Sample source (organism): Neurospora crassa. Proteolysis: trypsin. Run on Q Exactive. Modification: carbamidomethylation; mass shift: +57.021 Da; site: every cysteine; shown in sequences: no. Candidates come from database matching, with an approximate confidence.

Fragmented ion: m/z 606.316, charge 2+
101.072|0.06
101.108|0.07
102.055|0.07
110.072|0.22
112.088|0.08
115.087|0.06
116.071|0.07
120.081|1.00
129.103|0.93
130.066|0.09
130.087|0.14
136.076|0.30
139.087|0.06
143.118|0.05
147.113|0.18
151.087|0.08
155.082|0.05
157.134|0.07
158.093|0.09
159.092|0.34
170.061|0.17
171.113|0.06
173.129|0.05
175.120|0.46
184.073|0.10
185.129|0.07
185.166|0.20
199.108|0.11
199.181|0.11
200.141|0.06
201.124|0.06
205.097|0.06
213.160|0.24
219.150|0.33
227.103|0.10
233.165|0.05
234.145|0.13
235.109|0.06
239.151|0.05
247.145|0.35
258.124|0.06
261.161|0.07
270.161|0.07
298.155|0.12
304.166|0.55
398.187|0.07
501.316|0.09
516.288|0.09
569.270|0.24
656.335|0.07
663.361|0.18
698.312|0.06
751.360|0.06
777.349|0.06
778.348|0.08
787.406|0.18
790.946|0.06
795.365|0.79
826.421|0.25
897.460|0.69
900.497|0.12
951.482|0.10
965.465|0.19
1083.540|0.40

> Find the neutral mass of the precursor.
In daltons, 1210.617, from (m/z − 1.00728) × 2.

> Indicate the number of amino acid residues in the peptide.
It has 9 residues.

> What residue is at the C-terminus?
Residue: arginine (R).

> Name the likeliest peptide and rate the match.
KWAYFNLNR (99%)

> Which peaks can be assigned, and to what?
{"immonium F": 120.08, "y7": 897.46, "y1": 175.12, "y8": 1083.54, "immonium W": 159.09, "immonium Y": 136.08, "y6": 826.42, "y5": 663.36, "b2-NH3": 298.16, "y1-NH3": 158.09, "y4": 516.29, "immonium R-NH3": 112.09, "a1": 101.11}

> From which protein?
Nonsense-mediated mRNA decay protein (NCU01939, Q7SDN4), residues 262 to 270.

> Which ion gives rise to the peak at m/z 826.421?
The peak at m/z 826.421 comes from y6, that is, the last 6 residues (YFNLNR), charge 1+.

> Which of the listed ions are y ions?
y1, y4, y5, y6, y7 and y8.

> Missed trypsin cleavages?
missed=1; after K1.